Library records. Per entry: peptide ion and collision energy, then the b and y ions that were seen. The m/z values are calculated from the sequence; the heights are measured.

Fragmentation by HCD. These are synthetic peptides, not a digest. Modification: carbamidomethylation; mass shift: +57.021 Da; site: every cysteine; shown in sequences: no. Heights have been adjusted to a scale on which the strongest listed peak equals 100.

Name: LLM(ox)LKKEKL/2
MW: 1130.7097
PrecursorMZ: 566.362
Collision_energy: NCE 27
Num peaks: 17
132.102 2 y1
227.175 18 b2
260.197 15 y2
374.211 18 b3
389.239 5 y3
453.278 54 y7^2+
487.295 5 b4
500.815 100 b8^2+
509.820 77 y8^2+
517.334 14 y4
615.390 3 b5
645.429 15 y5
743.485 5 b6
758.513 21 y6
872.527 11 b7
905.549 32 y7
1018.633 6 y8

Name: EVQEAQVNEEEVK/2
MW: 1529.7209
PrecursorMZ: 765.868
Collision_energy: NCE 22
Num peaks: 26
147.113 20 y1
229.118 10 b2
246.181 14 y2
357.177 26 b3
375.224 11 y3
486.219 23 b4
487.743 1 y8^2+
504.266 13 y4
557.257 29 b5
587.783 3 y10^2+
633.309 13 y5
651.812 100 y11^2+
685.315 17 b6
701.346 4 y12^2+
747.352 74 y6
784.384 20 b7
846.420 59 y7
898.427 1 b8
974.479 64 y8
1027.469 4 b9
1045.516 53 y9
1156.512 4 b10
1174.559 39 y10
1285.554 6 b11
1302.617 10 y11
1384.623 4 b12

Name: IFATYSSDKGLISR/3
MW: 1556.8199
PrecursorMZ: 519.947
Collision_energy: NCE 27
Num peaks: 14
175.119 2 y1
261.160 13 b2
332.197 2 b3
375.235 1 y3
481.767 5 y9^2+
563.299 12 y10^2+
613.822 23 y11^2+
649.341 100 y12^2+
673.436 3 y6
722.875 46 y13^2+
788.462 2 y7
875.495 3 y8
962.527 5 y9
1125.590 2 y10

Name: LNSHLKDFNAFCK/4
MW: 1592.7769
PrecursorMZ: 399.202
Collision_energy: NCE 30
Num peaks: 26
147.113 25 y1
226.616 1 b4^2+
227.610 3 y3^2+
228.134 8 b2
263.128 4 y4^2+
307.143 100 y2
404.719 1 b7^2+
427.213 14 y10^3+
452.225 17 b4
454.212 87 y3
456.224 26 y11^3+
478.253 11 b8^2+
483.231 12 b12^3+
494.238 7 y12^3+
515.245 8 y8^2+
525.249 68 y4
571.787 11 y9^2+
639.292 14 y5
640.316 11 y10^2+
683.832 3 y11^2+
693.404 1 b6
786.360 6 y6
808.431 4 b7
901.387 9 y7
955.500 3 b8
1029.482 3 y8

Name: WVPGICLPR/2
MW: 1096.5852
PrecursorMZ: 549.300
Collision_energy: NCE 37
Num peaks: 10
175.119 4 y1
272.172 9 y2
286.155 4 b2
385.256 7 y3
406.726 47 y7^2+
545.286 28 y4
658.370 14 y5
715.392 56 y6
812.445 100 y7
911.513 2 y8

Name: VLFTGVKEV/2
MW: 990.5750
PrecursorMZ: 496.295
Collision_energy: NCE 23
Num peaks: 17
118.086 4 y1
213.160 54 b2
247.129 1 y2
360.228 7 b3
375.224 8 y3
390.219 15 y7^2+
437.755 5 b8^2+
446.761 3 y8^2+
461.276 4 b4
474.292 3 y4
518.297 2 b5
531.314 19 y5
617.366 3 b6
632.361 31 y6
779.430 100 y7
874.503 8 b8
892.514 12 y8

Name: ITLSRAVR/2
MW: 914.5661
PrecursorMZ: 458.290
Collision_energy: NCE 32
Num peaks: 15
175.119 100 y1
215.139 35 b2
251.166 1 y4^2+
274.187 4 y2
294.682 7 y5^2+
345.224 12 y3
351.224 13 y6^2+
371.235 1 b7^2+
401.748 29 y7^2+
501.326 1 y4
588.358 6 y5
642.393 13 b6
701.442 9 y6
741.462 31 b7
802.489 7 y7

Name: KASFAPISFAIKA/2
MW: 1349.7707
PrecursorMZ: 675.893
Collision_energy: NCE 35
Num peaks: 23
200.139 24 b2
218.150 100 y2
287.171 11 b3
331.234 13 y3
358.211 5 b7^2+
401.727 5 b8^2+
402.271 11 y4
434.240 8 b4
459.276 3 y9^2+
505.277 32 b5
549.340 5 y5
602.330 3 b6
636.372 11 y6
715.414 13 b7
802.446 18 b8
846.508 29 y8
917.545 11 y9
949.514 13 b9
1020.551 32 b10
1064.614 5 y10
1133.635 16 b11
1151.646 13 y11
1222.683 5 y12

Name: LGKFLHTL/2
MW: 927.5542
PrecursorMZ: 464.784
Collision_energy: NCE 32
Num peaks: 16
132.102 83 y1
171.113 24 b2
233.150 56 y2
242.150 16 y4^2+
348.713 30 b6^2+
370.208 56 y3
379.732 23 y6^2+
399.237 31 b7^2+
408.242 23 y7^2+
446.276 20 b4
483.293 15 y4
630.361 57 y5
696.419 30 b6
758.456 20 y6
797.467 77 b7
815.477 100 y7

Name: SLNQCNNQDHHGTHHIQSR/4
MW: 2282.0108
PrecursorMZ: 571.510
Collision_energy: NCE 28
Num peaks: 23
201.123 26 b2
315.166 5 b3
320.680 10 y5^2+
389.209 2 y6^2+
390.210 5 y3
403.871 5 y10^3+
443.225 2 b4
468.244 4 y8^2+
503.294 6 y4
522.914 6 y13^3+
536.773 8 y9^2+
560.928 15 y14^3+
603.255 2 b5
605.303 14 y10^2+
614.272 53 y15^3+
640.353 5 y5
656.958 18 y16^3+
662.816 5 y11^2+
694.972 100 y17^3+
726.846 3 y12^2+
783.867 2 y13^2+
840.889 9 y14^2+
920.904 16 y15^2+

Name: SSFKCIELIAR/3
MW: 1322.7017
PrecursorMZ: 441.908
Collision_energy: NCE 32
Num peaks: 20
175.071 22 b2
175.119 43 y1
236.666 1 y4^2+
246.156 42 y2
305.636 3 b5^2+
322.140 1 b3
359.240 72 y3
450.235 6 b4
472.324 100 y4
501.792 11 y8^2+
575.326 5 y9^2+
601.367 41 y5
610.265 30 b5
618.842 2 y10^2+
714.451 14 y6
723.349 11 b6
852.392 7 b7
874.482 34 y7
965.476 1 b8
1002.576 2 y8

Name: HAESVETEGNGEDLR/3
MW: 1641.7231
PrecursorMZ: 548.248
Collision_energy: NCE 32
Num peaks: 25
175.119 19 y1
209.103 27 b2
262.627 2 b5^2+
288.203 79 y2
327.148 2 b6^2+
338.146 13 b3
377.672 8 b7^2+
403.230 27 y3
425.178 30 b4
442.193 2 b8^2+
445.204 1 y8^2+
495.728 1 y9^2+
524.246 49 b5
532.273 12 y4
556.236 4 b11^2+
589.294 53 y5
653.289 63 b6
703.337 30 y6
754.337 21 b7
760.358 100 y7
883.379 5 b8
889.401 24 y8
940.401 6 b9
990.449 16 y9
1119.491 1 y10